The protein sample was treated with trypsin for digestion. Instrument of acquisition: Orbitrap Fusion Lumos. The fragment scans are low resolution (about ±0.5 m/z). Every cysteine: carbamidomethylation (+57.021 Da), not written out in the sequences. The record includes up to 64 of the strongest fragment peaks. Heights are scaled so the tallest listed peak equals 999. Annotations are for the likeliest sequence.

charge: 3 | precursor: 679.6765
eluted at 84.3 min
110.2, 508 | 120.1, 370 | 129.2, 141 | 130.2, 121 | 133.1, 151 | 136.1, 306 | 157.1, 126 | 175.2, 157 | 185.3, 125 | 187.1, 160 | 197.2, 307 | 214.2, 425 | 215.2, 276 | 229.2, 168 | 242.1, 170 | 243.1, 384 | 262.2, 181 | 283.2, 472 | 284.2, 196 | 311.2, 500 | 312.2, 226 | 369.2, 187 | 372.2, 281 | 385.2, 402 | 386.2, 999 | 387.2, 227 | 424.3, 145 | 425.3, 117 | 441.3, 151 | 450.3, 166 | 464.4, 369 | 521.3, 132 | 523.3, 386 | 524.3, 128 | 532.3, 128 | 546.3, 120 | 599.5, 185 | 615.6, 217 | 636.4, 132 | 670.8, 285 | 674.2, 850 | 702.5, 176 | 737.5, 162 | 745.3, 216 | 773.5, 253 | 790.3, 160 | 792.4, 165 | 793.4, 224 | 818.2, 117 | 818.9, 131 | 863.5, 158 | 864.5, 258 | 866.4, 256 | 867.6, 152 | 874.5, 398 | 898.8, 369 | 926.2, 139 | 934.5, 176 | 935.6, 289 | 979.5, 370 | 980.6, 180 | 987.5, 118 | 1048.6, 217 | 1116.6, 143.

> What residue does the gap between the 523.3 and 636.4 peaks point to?
The two peaks differ by 113.1; this matches leucine or isoleucine (L/I), residue mass 113.1.

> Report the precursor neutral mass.
2036.008 Da, calculated as (m/z − 1.00728) × 3.

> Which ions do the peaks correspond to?
Imm-H at 110.2, Imm-F at 120.1, y1-H2O at 157.1, y1 at 175.2, a2 or y2-H2O at 214.2, b2 at 242.1, y5++ at 262.2, y4-NH3 or y7++ at 369.2, b3-NH3 at 385.2, y4 at 386.2, y4 iso1 at 387.2, y5 at 523.3, y5 iso1 at 524.3, b4-NH3 at 532.3, y15+++ at 599.5, y11++ at 615.6, y6 at 636.4, y7 at 737.5, y13++ at 745.3, b6-H2O at 790.3, y14++ at 818.9, y8 at 866.4, y8 iso1 at 867.6, y15++ at 898.8, y9 at 979.5, y9 iso1 at 980.6

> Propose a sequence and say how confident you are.
QLCFMQHIIETLHPGGR [very strong, 99%]

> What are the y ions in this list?
y1, y4, y5, y6, y7, y8, y9, y11, y13, y14 and y15.